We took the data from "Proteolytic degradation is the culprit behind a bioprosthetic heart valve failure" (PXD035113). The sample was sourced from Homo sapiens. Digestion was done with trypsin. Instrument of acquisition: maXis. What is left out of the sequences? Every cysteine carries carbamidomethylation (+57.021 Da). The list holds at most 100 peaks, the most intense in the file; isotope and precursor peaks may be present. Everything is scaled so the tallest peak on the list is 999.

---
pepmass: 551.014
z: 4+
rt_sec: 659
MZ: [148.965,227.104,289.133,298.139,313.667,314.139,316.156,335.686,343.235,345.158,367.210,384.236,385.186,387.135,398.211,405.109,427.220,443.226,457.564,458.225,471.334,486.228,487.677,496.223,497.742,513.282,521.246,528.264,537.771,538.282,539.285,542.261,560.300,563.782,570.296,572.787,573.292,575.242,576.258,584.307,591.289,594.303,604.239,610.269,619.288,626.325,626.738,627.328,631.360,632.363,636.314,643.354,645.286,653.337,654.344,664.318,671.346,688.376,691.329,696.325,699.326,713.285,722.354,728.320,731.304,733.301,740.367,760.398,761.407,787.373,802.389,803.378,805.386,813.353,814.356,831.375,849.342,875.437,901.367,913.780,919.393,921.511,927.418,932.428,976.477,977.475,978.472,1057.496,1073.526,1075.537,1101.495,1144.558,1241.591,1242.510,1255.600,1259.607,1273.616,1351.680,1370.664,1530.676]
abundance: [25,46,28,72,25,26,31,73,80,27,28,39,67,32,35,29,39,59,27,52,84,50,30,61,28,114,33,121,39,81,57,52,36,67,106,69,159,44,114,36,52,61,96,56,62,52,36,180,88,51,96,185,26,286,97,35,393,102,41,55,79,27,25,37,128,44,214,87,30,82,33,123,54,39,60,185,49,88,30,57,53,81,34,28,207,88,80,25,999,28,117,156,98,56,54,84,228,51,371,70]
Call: NLREGTCPEAPTDECKPVK (secure, 99%)
Modifications: only the fixed ones
Chemical formula: C90H149N27O33S2
Calculated mass: 2200.0253 Da
Intensity explained: 59%
Protein match: Serotransferrin (TF, P02787)
Position in protein: 344-362
Residues whose order the peaks leave open: L2-R3, P17-K19
Peak annotations: 227.104 (internal PE) | 289.133 (internal CK) | 298.139 (internal PEA) | 343.235 (y3) | 367.210 (b3-NH3) | 384.236 (b3) | 387.135 (internal CPE) | 405.109 (internal DEC) | 457.564 (y12³⁺) | 471.334 (y4) | 513.282 (b4) | 528.264 (y9-H2O²⁺) | 563.782 (y10-H2O²⁺) | 570.296 (b5) | 572.787 (y10²⁺) | 631.360 (y5) | 632.363 (y5 13C) | 643.354 (a6) | 653.337 (b6-H2O) | 654.344 (b6-H2O 13C) | 671.346 (b6) | 696.325 (y18³⁺) | 731.304 (internal PTDECK) | 760.398 (y6) | 761.407 (y6 13C) | 803.378 (a7) | 813.353 (b7-H2O) | 814.356 (b7-NH3) | 831.375 (b7) | 875.437 (y7) | 976.477 (y8) | 977.475 (y8 13C) | 978.472 (y8 13C2) | 1073.526 (y9) | 1144.558 (y10) | 1255.600 (y11-H2O) | 1273.616 (y11) | 1370.664 (y12) | 1530.676 (y13)